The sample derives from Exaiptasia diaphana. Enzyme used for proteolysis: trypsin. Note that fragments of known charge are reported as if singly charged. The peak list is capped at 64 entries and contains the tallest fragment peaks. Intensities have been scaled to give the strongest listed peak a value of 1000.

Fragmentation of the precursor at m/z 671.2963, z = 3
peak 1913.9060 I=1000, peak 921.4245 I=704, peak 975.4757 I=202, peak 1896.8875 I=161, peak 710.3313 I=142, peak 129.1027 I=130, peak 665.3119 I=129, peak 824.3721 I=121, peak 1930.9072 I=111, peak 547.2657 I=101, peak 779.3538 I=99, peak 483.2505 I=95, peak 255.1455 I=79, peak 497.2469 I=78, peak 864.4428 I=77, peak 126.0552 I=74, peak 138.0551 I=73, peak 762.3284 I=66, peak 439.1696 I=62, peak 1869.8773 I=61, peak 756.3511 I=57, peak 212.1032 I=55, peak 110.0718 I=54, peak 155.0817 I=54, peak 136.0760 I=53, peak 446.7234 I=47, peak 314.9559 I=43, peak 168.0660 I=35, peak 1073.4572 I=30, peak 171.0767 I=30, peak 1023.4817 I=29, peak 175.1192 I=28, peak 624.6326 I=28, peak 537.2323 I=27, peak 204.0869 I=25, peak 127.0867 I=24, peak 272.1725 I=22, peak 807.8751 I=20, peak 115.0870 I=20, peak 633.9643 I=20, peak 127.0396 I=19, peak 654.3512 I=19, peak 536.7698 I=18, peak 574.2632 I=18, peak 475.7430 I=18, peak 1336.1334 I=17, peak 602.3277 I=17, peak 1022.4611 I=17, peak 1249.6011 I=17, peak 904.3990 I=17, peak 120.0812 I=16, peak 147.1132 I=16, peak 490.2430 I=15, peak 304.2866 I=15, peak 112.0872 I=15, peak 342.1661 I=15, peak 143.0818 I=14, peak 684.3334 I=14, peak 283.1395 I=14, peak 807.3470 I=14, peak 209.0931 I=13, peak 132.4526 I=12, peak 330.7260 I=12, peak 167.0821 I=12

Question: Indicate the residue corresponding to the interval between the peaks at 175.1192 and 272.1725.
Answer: Gap 97.0533: proline (P), residue mass 97.0528.

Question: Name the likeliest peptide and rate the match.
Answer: [-17.0265]-QRGS[+79.9663]RDNLTPNYGSMPR
Match confidence: near certain, 99%

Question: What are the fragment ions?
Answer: 921.42 y8+, 710.33 y6+, 665.31 b6-H3PO4+, 824.37 y7+, 547.27 y5+, 779.35 b7-H3PO4+, 255.15 y2-NH3+, 497.25 b9-H3PO4++, 439.17 b7++, 756.35 b14-H3PO4++, 212.10 int PN, 136.08 Imm-Y, 446.72 b8-H3PO4++, 1073.46 b9-H2O+, 175.12 y1+, 537.23 b9-H2O++, 272.17 y2+, 1249.60 y11+, 904.40 y8-NH3+, 490.24 y4+, 112.09 Imm-R-NH3, 684.33 b12-H3PO4++, 807.35 y7-NH3+

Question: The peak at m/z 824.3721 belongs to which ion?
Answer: The peak at m/z 824.3721 is the ion y7+, which here means the last 7 residues (NYGSMPR), charge 1+.

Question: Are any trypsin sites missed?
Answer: 2 missed: after R2 and R5.

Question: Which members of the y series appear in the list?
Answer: y1, y2, y4, y5, y6, y7, y8 and y11.

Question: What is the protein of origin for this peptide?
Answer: PH domain-containing protein (A0A913XK91), residues 174 to 190.